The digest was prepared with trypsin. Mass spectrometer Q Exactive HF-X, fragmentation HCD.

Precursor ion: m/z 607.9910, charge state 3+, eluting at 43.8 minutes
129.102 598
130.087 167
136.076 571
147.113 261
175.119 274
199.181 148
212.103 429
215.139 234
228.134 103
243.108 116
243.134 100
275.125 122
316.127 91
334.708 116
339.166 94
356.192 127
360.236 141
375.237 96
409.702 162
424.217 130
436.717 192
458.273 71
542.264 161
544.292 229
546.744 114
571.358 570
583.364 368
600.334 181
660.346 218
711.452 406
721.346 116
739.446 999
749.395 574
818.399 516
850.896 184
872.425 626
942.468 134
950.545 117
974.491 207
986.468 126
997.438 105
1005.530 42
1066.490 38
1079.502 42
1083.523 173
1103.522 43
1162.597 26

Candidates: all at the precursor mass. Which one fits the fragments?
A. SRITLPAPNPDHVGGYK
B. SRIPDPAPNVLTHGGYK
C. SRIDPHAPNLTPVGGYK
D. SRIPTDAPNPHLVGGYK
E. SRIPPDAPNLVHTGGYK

The answer is A, SRITLPAPNPDHVGGYK.

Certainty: 99%
Fragment annotation: 147.113 is y1 | 424.217 is y4 | 660.346 is y6 | 872.425 is y8 | 436.717 is y8(2+) | 986.468 is y9 | 1083.523 is y10 | 542.264 is y10(2+) | 458.273 is b4 | 571.358 is b5 | 334.708 is b6(2+) | 739.446 is b7 | 950.545 is b9 | 129.102 is y1-H2O | 130.087 is y1-NH3 | 1066.490 is y10-NH3 | 711.452 is a7 | 212.103 is int PN | 215.139 is int IT | 136.076 is immonium Y